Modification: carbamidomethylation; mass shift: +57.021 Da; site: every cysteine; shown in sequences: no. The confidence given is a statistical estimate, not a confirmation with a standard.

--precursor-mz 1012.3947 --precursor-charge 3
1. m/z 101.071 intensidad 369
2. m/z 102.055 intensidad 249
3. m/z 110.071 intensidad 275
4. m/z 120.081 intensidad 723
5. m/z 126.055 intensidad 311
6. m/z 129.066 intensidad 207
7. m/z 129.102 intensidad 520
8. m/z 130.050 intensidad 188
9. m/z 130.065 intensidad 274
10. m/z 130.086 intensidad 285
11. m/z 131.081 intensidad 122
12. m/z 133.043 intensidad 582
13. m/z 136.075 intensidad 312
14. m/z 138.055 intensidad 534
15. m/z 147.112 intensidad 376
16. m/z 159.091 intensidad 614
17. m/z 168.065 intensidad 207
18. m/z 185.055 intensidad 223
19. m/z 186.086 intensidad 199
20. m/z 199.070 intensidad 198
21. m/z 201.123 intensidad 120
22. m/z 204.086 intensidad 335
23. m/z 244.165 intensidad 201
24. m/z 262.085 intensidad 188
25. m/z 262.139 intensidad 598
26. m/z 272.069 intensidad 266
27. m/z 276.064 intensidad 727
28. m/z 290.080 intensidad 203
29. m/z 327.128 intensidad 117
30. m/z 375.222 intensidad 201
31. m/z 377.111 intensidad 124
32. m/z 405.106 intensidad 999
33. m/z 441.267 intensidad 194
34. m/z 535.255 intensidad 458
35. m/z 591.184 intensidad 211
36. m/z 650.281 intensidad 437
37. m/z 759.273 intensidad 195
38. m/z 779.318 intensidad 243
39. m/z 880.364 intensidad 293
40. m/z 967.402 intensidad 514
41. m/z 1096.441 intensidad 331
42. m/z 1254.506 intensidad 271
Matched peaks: [(147.11, "y1 +K"), (262.14, "y2 +D"), (375.22, "y3 +I"), (535.26, "y4 +C"), (650.28, "y5 +D"), (779.32, "y6 +E"), (880.36, "y7 +T"), (967.40, "y8 +S"), (1096.44, "y9 +E"), (1254.51, "y11 +SA"), (276.06, "b2 +CD"), (405.11, "b3 +E"), (591.18, "b4 +W"), (129.10, "y1-H2O"), (130.09, "y1-NH3"), (759.27, "b6-H2O"), (133.04, "a1"), (377.11, "a3"), (186.09, "int GQ"), (262.09, "int EC-CO"), (272.07, "int EC-H2O"), (290.08, "int EC"), (101.07, "Imm-Q"), (102.06, "Imm-E"), (159.09, "Imm-W")]
Sequence: CDEWSVSSNGQIECESAESTEDCIDK (confidence 99%)
Calculated mass: 3034.1750 Da
Error: -4.2 ppm
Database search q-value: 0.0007
Residues the ladder does not order: C1-D2, S5-E15, S16-A17

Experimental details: Origin (species): Rattus norvegicus. Recorded for this sample: method: nanoLC-MS/MS, data-dependent acquisition, label-free. Proteolysis: trypsin.